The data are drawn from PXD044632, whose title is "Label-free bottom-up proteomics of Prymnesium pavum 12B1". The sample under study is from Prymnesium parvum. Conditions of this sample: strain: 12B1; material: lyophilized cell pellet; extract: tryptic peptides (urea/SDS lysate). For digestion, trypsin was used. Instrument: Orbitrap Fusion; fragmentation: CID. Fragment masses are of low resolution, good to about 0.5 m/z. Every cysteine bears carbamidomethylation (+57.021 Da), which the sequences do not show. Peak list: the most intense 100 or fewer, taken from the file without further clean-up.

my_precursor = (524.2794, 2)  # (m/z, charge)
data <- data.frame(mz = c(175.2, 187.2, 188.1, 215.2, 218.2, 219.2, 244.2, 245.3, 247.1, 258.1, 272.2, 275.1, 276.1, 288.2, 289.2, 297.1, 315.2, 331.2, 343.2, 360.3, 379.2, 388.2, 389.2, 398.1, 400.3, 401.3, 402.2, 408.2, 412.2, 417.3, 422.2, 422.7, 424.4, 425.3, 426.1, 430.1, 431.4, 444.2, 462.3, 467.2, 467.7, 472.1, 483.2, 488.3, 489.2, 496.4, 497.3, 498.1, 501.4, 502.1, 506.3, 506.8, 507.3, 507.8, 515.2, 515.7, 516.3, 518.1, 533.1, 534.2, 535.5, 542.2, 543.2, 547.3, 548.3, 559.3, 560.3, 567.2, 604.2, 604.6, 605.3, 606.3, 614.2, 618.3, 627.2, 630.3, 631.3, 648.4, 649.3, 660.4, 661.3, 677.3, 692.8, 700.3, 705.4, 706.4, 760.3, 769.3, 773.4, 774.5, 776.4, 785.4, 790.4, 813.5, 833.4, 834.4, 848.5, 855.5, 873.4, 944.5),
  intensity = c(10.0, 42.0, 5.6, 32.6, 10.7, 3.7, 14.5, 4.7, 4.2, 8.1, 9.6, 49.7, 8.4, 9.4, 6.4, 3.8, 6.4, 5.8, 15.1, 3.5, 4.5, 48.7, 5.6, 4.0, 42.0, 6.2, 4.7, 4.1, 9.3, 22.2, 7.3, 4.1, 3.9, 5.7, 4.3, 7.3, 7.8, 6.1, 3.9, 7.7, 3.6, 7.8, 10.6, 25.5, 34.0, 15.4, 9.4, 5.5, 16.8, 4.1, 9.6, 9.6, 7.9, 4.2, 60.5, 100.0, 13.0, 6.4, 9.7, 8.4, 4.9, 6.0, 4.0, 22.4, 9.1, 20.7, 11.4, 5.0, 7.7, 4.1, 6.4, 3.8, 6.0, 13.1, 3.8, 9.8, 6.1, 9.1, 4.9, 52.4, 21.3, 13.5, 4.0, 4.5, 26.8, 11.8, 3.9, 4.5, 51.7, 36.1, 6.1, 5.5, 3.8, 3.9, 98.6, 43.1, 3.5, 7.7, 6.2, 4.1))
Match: TIGASAFPQR, very high, 99%
Formula: C46H74N14O14
Monoisotopic mass: 1046.5509 Da
Mass error: -6.3 ppm
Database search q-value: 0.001
Observed mass: 1046.544 Da
Stretches of unproven order: T1-I2, P8-Q9
Fragment annotation:
515.7  p-H2O^2+
833.4  y8
834.4  y8 13C
400.3  y3
187.2  a2
215.2  b2
705.4  y6
547.3  y4
417.3  y8^2+
501.4  b6
343.2  b4
244.2  a3
618.3  y5
706.4  y6 13C
175.2  y1
630.3  b7-H2O
272.2  b3
412.2  b5-H2O
648.4  b7
548.3  y4 13C
855.5  b9-H2O
315.2  a4
401.3  y3 13C
873.4  b9
776.4  y7
649.3  b7 13C